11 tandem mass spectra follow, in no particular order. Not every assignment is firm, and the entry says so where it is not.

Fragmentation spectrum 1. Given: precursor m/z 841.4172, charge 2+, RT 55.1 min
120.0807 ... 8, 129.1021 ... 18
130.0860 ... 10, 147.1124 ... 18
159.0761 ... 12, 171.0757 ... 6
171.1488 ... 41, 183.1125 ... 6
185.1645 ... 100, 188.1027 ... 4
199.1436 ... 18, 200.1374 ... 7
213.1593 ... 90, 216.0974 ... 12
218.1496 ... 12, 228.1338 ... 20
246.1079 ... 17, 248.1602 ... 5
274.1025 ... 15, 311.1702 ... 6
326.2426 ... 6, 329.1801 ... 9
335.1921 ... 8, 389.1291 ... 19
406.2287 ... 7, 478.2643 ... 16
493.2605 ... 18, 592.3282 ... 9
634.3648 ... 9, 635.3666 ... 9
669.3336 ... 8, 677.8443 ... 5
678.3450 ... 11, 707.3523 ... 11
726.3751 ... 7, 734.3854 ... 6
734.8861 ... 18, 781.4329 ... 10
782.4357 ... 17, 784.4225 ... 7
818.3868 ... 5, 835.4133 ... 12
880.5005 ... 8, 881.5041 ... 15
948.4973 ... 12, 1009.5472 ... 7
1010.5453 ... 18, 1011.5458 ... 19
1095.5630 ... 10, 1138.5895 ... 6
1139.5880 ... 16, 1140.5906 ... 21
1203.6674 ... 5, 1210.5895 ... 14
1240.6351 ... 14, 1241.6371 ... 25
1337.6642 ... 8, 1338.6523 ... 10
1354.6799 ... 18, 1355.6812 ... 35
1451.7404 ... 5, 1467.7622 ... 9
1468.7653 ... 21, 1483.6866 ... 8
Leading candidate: VVSE[Carbamidomethyl]DFLQDVSASTK (confidence 70%); anything else (confidence 30%)
Fragment annotation:
a2 171.1488
int(SE[Carbamidomethyl]D) 389.1291
y1-H2O 129.1021
b2 199.1436
y5 493.2605
y1 147.1124
int(SAS) 246.1079
y11 1210.5895
y9 948.4973
y8 835.4133
y7 707.3523
y1-NH3 130.0860
y10 1095.5630
y6 592.3282
y3 335.1921
imm F 120.0807
y13 1483.6866
y4 406.2287
y2 248.1602
y8-NH3 818.3868

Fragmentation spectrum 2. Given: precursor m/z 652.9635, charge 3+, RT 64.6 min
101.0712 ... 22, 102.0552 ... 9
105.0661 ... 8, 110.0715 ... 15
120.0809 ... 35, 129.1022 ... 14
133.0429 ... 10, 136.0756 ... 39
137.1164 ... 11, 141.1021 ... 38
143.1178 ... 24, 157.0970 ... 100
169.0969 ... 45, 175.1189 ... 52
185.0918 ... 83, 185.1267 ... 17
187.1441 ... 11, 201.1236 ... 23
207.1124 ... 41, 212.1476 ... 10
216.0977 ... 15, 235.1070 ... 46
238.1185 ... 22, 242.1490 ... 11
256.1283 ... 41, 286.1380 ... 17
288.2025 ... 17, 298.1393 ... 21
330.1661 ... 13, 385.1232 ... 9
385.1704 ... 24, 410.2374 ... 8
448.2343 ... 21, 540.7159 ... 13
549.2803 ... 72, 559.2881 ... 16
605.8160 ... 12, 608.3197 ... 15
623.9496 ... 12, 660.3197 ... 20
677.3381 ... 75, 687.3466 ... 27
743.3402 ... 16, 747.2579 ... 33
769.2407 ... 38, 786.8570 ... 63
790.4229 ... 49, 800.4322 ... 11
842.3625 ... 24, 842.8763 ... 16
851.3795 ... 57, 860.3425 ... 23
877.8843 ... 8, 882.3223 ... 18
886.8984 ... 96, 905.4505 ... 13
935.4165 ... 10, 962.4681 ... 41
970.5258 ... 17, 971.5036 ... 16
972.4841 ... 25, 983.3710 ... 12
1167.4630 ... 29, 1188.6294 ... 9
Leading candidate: SPAESC[Carbamidomethyl]DLLGDIQTC[Carbamidomethyl]IR + a sodium ion in place of a proton (+21.982 Da) (site open) (confidence 90%)
Fragment annotation:
a2 157.0970
y15(2+) 886.8984
b2 185.0918
y5 677.3381
y4 549.2803
y13(2+) 786.8570
y14(2+) 851.3795
y1 175.1189
y6 790.4229
int(PA) 169.0969
y8 962.4681
b3 256.1283
b7 769.2407
int(PA-CO) 141.1021
b11 1167.4630
b4 385.1704
b3-H2O 238.1185
imm Q 101.0712
int(PAE) 298.1393
y3 448.2343
b8 882.3223
int(LGD) 286.1380
y2 288.2025
y12(2+) 743.3402
y7 905.4505
y5-H2O(2+) 330.1661
y16(3+) 623.9496
int(IQ) 242.1490
imm C(cam) 133.0429
y16(2+) 935.4165
imm E 102.0552
y10 1188.6294
y15-H2O(2+) 877.8843

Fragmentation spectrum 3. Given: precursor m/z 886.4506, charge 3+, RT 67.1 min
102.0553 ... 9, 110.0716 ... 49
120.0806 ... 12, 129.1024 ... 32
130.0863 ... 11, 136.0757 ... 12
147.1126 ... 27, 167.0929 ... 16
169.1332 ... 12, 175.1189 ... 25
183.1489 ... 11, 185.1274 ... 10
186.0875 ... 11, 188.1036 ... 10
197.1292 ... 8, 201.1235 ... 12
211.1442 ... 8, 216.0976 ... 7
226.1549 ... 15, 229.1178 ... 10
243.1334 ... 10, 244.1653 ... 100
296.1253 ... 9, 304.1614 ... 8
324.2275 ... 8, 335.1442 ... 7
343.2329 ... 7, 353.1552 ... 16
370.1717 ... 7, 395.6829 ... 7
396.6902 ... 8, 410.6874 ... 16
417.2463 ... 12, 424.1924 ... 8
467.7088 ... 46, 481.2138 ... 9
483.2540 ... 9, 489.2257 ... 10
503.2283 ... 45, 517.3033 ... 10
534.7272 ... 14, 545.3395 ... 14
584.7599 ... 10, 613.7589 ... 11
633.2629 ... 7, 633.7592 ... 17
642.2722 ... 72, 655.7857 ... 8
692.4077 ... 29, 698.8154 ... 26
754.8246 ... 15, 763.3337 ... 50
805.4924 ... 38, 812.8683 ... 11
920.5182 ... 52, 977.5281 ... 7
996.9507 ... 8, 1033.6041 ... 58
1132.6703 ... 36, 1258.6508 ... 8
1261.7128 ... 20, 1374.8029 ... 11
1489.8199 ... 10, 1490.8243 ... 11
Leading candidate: NTHATTH[Carbamidomethyl]NAYDLEVIDIFKIER (confidence 70%); anything else (confidence 30%)
Fragment annotation:
b11(2+) 642.2722
y8 1033.6041
y7 920.5182
b13(2+) 763.3337
imm H 110.0716
b8(2+) 467.7088
b9(2+) 503.2283
y6 805.4924
y9 1132.6703
y5 692.4077
b12(2+) 698.8154
y1 175.1189
y10 1261.7128
b11-NH3(2+) 633.7592
b3 353.1552
b7(2+) 410.6874
b13-NH3(2+) 754.8246
y4 545.3395
imm F 120.0806
y3 417.2463
int(DL-CO) 201.1235
imm Y 136.0757
int(NA) 186.0875
b14(2+) 812.8683
y12 iso1 1490.8243
y11 1374.8029
int(LE) 243.1334
y8(2+) 517.3033
int(DL) 229.1178
b10(2+) 584.7599
y12 1489.8199
a2 188.1036
imm E 102.0553
int(TH[Carbamidomethyl]NA) 481.2138
b4 424.1924
y2 304.1614
b3-H2O 335.1442
b11-H2O(2+) 633.2629
b2 216.0976

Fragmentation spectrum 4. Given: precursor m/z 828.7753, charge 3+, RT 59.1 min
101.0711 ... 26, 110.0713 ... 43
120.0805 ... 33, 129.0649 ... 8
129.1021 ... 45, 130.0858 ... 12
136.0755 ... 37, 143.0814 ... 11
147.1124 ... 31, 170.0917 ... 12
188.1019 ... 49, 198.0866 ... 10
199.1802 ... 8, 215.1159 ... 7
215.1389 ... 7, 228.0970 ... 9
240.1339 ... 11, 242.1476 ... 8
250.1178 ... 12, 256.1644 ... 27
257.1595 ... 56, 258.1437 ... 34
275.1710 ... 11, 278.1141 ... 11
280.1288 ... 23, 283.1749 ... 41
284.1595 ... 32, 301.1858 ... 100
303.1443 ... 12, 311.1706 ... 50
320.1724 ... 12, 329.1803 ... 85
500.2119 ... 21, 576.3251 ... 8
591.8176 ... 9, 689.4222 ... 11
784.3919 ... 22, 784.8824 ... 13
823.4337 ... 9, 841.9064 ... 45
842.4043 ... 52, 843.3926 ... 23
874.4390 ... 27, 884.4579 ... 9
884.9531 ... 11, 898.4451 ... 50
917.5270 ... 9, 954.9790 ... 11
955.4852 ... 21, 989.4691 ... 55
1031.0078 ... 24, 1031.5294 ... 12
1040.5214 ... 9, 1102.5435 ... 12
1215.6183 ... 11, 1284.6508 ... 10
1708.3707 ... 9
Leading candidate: YRPQTLN[Deamidated]DLISHQDILSTIQK (confidence 90%); YRPQ[Deamidated]TLNDLISHQDILSTIQK (confidence 5%)
Fragment annotation (best match):
y2-H2O 257.1595
b8 989.4691
b14(2+) iso1 842.4043
b15(2+) 898.4451
y1-H2O 129.1021
b14(2+) 841.9064
imm H 110.0713
imm Y 136.0755
y2-NH3 258.1437
y1 147.1124
b7 874.4390
imm Q 101.0711
b13(2+) 784.3919
b16(2+) iso1 955.4852
b9 1102.5435
y1-NH3 130.0858
b2-NH3 303.1443
b2 320.1724
b16(2+) 954.9790
b10 1215.6183
y2 275.1710
y6 689.4222
b11-H2O 1284.6508
b18-NH3(2+) 1040.5214
y10(2+) 591.8176
y8 917.5270
y5 576.3251

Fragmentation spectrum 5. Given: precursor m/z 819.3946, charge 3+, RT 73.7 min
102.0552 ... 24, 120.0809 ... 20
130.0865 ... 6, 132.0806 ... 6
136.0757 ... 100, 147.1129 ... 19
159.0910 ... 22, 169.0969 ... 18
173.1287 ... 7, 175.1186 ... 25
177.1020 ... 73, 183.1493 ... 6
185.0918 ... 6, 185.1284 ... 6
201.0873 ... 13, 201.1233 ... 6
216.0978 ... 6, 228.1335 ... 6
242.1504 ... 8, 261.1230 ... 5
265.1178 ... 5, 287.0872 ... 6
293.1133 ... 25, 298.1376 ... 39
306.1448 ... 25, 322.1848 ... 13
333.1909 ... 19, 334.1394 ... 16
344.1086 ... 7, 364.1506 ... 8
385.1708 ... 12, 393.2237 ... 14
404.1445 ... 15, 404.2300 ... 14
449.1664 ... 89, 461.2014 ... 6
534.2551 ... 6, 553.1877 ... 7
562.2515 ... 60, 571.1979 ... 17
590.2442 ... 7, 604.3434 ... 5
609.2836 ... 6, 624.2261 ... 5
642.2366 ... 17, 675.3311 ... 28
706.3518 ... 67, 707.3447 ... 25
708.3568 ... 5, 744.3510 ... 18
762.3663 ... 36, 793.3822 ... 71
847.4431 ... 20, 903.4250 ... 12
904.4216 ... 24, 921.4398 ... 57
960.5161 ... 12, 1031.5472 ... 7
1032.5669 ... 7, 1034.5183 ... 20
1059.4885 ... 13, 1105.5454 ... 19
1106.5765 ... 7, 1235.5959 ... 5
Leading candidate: [Carbamidomethyl]-FEDLLSPAEYEALQSPSEAFR (confidence 60%); FE[Carbamidomethyl]DLLSPAEYEALQSPSEAFR (confidence 10%); anything else (confidence 30%)
Fragment annotation (best match):
imm Y 136.0757
b3 449.1664
a1 177.1020
y7 793.3822
y6 706.3518
b4 562.2515
y8 921.4398
int(PAE) 298.1376
b6 762.3663
b5 675.3311
a2 306.1448
y1 175.1186
int(EY) 293.1133
y8-NH3 904.4216
imm E 102.0552
imm F 120.0809
y9 1034.5183
int(PA) 169.0969
b6-H2O 744.3510
b2 334.1394
y3 393.2237
int(AE) 201.0873
b9 1059.4885
y2 322.1848
int(SPAE) 385.1708
y8-H2O 903.4250
int(AEY) 364.1506
int(LQ) 242.1504
int(LS-CO) 173.1287
int(PAEYE) 590.2442
int(AL) 185.1284
a4 534.2551
int(PAEY) 461.2014
int(QS) 216.0978
int(LS) 201.1233
int(SP) 185.0918
int(EY-CO) 265.1178

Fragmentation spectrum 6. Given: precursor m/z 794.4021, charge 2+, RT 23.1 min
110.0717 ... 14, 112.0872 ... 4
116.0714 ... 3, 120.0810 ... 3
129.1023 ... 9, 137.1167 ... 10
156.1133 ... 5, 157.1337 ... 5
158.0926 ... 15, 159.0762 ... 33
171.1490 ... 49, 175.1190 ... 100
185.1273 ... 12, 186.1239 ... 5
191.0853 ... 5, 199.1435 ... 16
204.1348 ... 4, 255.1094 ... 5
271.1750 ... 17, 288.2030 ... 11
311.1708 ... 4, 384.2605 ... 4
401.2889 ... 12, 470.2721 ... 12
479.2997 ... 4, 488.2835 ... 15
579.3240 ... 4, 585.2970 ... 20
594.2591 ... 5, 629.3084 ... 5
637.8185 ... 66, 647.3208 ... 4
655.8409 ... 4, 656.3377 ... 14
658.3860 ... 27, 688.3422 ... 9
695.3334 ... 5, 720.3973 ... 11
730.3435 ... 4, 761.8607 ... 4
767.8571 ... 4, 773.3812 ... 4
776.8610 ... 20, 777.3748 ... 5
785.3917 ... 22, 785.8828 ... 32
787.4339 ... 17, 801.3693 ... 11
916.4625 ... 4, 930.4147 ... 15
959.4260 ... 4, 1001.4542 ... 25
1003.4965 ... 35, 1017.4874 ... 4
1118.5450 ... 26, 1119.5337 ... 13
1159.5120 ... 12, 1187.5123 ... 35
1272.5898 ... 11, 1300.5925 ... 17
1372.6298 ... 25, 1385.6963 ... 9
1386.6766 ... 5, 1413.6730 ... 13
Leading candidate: VVDRDSEEAE[Carbamidomethyl]IIR (confidence 90%)
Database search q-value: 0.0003
Fragment annotation:
y1 175.1190
y10(2+) 637.8185
a2 171.1490
b10 1187.5123
y8 1003.4965
p-NH3(2+) 785.8828
y5 658.3860
y9 1118.5450
y11-NH3 1372.6298
b9 1001.4542
p-H2O(2+) 785.3917
b5 585.2970
b11 1300.5925
y6 787.4339
y2-NH3 271.1750
b2 199.1435
b8 930.4147
y1-NH3 158.0926
b12 1413.6730
y3 401.2889
b4 470.2721
a10 1159.5120
y2 288.2030
b7 801.3693
b10(2+) 594.2591
y10-NH3(2+) 629.3084
y11(2+) 695.3334
a7 773.3812
y7 916.4625
imm R-NH3 112.0872
y3-NH3 384.2605

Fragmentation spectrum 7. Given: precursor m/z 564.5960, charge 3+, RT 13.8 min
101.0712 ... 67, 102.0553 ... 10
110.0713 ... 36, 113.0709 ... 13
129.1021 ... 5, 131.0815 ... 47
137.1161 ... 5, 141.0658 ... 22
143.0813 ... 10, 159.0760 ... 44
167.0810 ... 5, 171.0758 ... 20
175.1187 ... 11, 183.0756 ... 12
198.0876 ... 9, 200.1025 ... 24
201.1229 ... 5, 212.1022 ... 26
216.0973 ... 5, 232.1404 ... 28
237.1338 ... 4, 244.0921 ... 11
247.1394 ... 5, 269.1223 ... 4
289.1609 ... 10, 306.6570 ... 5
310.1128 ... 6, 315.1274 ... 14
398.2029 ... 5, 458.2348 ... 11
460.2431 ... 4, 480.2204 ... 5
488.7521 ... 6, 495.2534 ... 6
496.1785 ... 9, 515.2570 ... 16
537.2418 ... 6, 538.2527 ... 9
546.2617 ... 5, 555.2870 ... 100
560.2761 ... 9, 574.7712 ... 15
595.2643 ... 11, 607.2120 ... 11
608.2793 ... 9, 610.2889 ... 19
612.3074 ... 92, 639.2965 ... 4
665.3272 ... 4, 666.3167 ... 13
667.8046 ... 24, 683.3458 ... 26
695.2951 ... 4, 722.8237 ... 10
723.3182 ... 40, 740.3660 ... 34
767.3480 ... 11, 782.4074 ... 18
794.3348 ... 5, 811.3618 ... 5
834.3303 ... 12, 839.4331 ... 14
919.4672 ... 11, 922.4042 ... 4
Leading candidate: ASAQDAGD[Carbamidomethyl]HVQPPEGR (confidence 50%); ASAQDAGDH[Carbamidomethyl]VQPPEGR (confidence 20%); anything else (confidence 30%)
Fragment annotation (best match):
y5 555.2870
imm Q 101.0712
a2 131.0815
b2 159.0760
y13-NH3(2+) 723.3182
imm H 110.0713
y2 232.1404
b3-H2O 212.1022
y6 683.3458
y12(2+) 667.8046
int(AQ) 200.1025
b2-H2O 141.0658
y11(2+) 610.2889
y7 782.4074
y10(2+) 574.7712
int(AQD) 315.1274
y6-NH3 666.3167
y1 175.1187
y4 458.2348
y14(2+) 767.3480
int(QD) 244.0921
y8 919.4672
y13-H2O(2+) 722.8237
imm E 102.0553
y5-NH3 538.2527
int(D[Carbamidomethyl]H) 310.1128
int(D[Carbamidomethyl]HVQ) 537.2418
int(QD-CO) 216.0973
y9(2+) 546.2617
y6-H2O 665.3272
y8(2+) 460.2431
int(HV) 237.1338

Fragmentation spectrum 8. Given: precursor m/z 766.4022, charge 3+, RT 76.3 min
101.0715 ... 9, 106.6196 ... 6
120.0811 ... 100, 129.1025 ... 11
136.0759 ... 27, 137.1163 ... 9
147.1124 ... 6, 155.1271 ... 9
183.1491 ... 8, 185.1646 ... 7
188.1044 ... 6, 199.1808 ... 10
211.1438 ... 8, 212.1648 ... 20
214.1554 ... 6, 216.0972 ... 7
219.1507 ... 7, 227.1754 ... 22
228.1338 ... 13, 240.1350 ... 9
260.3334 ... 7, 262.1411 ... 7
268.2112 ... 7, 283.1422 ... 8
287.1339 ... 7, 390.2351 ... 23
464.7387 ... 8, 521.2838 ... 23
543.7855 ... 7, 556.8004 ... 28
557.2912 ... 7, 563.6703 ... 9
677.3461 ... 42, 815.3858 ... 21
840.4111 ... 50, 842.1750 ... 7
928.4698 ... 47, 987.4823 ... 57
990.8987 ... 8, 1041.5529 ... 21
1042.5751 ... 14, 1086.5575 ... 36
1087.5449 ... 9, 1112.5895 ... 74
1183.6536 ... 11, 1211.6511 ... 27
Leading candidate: IISS[Formyl]DRDLLAVVFYGTEKDK (confidence 45%); IIS[Formyl]SDRDLLAVVFYGTEKDK (confidence 40%); anything else (confidence 15%)
Fragment annotation (best match):
imm F 120.0811
b10 1112.5895
y8 987.4823
y7 840.4111
b8 928.4698
y6 677.3461
y9 1086.5575
b10(2+) 556.8004
imm Y 136.0759
b11 1211.6511
b9(2+) 521.2838
y3 390.2351
b2 227.1754
b7 815.3858
b9 1041.5529
y1-H2O 129.1025
a2 199.1808
b8(2+) 464.7387
y2 262.1411
y9(2+) 543.7855
y1 147.1124

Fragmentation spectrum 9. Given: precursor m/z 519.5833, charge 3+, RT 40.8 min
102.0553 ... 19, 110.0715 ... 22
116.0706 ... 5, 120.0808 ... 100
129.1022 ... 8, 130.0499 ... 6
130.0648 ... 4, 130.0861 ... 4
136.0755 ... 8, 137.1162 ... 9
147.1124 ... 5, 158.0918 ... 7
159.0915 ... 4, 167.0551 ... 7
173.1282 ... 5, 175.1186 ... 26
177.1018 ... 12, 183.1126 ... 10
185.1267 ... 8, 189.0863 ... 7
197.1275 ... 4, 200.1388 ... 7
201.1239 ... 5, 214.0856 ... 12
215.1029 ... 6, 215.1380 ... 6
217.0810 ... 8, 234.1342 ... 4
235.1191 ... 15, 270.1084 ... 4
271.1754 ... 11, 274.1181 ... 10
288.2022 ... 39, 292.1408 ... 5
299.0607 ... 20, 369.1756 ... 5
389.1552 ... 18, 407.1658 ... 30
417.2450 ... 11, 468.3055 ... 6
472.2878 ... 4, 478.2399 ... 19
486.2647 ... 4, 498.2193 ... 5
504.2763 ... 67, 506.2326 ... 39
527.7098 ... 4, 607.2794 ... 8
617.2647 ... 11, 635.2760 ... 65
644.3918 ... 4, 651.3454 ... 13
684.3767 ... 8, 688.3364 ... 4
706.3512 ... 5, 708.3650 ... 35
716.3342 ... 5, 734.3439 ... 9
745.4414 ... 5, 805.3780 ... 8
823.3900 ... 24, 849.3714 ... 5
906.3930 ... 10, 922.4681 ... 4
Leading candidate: HPD[Carbamidomethyl]VEVDGFSELR (confidence 40%); H[Carbamidomethyl]PDVEVDGFSELR (confidence 20%); [Carbamidomethyl]-HPDVEVDGFSELR (confidence 15%); anything else (confidence 25%)
Fragment annotation (best match):
imm F 120.0808
y4 504.2763
b5 635.2760
y2 288.2022
b4 506.2326
y6 708.3650
b3 407.1658
y1 175.1186
y7 823.3900
imm H 110.0715
a4 478.2399
imm E 102.0553
b3-H2O 389.1552
b2 235.1191
y5 651.3454
y3 417.2450
y2-NH3 271.1754
b5-H2O 617.2647
b8 906.3930
b6 734.3439
int(SE) 217.0810
y7-H2O 805.3780
a5 607.2794
y1-NH3 158.0918
int(SE-CO) 189.0863
int(VD) 215.1029
b7 849.3714
int(PD[Carbamidomethyl]V) 369.1756
a6 706.3512
b6-H2O 716.3342
int(PD[Carbamidomethyl]VE) 498.2193
int(PD[Carbamidomethyl]) 270.1084
y8 922.4681
y4-H2O 486.2647

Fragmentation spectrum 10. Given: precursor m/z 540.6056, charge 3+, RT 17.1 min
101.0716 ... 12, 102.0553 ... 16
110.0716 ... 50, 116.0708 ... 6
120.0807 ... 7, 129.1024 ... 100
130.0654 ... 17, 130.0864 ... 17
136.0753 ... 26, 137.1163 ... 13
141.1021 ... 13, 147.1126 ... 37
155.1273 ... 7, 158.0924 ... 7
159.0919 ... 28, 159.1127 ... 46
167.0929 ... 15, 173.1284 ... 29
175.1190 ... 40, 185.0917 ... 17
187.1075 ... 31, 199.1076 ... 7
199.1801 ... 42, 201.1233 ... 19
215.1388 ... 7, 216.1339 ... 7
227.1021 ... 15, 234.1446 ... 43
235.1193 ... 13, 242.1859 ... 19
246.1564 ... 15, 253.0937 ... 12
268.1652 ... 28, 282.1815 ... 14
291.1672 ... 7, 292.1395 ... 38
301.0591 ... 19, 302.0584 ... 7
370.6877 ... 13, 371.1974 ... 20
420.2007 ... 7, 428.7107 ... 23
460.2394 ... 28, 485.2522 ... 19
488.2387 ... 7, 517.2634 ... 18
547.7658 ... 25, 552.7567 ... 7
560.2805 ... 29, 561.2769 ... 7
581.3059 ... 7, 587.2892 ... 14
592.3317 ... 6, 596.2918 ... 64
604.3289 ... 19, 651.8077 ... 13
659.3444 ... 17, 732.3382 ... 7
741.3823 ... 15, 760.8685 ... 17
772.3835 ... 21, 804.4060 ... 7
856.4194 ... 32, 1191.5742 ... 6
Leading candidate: VSLEPH[Carbamidomethyl]QGPGTPESK (confidence 55%); VSLEPHQGPGTPE[Carbamidomethyl]SK (confidence 15%); anything else (confidence 30%)
Fragment annotation (best match):
y1-H2O 129.1024
y11(2+) 596.2918
imm H 110.0716
a2 159.1127
y2 234.1446
y1 147.1126
b2 187.1075
y4 460.2394
y10(2+) 547.7658
y8 772.3835
y1-NH3 130.0864
y14(2+) 760.8685
imm E 102.0553
b3-H2O 282.1815
y11-H2O(2+) 587.2892
y12-H2O(2+) 651.8077
imm Q 101.0716
int(PH[Carbamidomethyl]Q) 420.2007
y2-H2O 216.1339
y11 1191.5742

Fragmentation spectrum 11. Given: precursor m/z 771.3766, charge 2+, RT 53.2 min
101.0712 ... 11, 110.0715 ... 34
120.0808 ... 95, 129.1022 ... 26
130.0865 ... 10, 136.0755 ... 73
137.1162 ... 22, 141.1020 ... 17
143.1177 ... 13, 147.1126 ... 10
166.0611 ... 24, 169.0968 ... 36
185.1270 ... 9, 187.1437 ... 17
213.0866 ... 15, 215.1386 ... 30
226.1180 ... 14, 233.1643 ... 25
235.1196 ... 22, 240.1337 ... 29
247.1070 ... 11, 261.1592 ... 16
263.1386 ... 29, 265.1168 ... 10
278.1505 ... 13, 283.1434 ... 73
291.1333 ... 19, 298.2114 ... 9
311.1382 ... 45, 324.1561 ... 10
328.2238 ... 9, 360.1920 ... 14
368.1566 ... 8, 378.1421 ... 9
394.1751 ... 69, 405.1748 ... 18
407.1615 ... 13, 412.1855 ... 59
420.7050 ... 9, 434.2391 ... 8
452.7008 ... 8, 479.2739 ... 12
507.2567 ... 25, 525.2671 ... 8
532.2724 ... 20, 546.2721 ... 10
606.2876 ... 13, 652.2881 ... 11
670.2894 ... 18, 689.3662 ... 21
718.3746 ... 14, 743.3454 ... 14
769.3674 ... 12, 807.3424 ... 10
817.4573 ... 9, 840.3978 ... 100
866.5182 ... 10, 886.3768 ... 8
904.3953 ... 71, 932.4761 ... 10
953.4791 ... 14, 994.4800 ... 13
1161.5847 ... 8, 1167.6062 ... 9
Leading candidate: FYTLIPHD[Carbamidomethyl]FGM[Oxidation]K (confidence 65%); FYTLIPH[Carbamidomethyl]DFGM[Oxidation]K (confidence 10%); anything else (confidence 25%)
Fragment annotation (best match):
y7-CH4SO 840.3978
imm F 120.0808
imm Y 136.0755
a2 283.1434
y7 904.3953
b3-H2O 394.1751
b3 412.1855
b2 311.1382
imm H 110.0715
int(TL) 215.1386
y1-H2O 129.1022
b4-H2O 507.2567
int(PH) 235.1196
y5 670.2894
int(TL-CO) 187.1437
y8-CH4SO 953.4791
y6-CH4SO 743.3454
y5-CH4SO 606.2876
int(YT-H2O) 247.1070
int(YT) 265.1168
y1-NH3 130.0865
y1 147.1126
y6 807.3424
y7-CH4SO(2+) 420.7050
int(TLI) 328.2238
y10-CH4SO 1167.6062
y7(2+) 452.7008
y7-H2O 886.3768
y4-CH4SO 434.2391
b4 525.2671

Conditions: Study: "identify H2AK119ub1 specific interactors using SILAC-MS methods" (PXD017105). Sample source (organism): Homo sapiens. The sample: strain: HEK293T; material: nuclear extract pull-down; extract: mononucleosome pull-down, in-gel digest; bait: H2AK119ub1 mononucleosome and unmodified H2A mononucleosome mixed. The enzyme used for digestion was trypsin. Instrument: Q Exactive (fragmentation by HCD).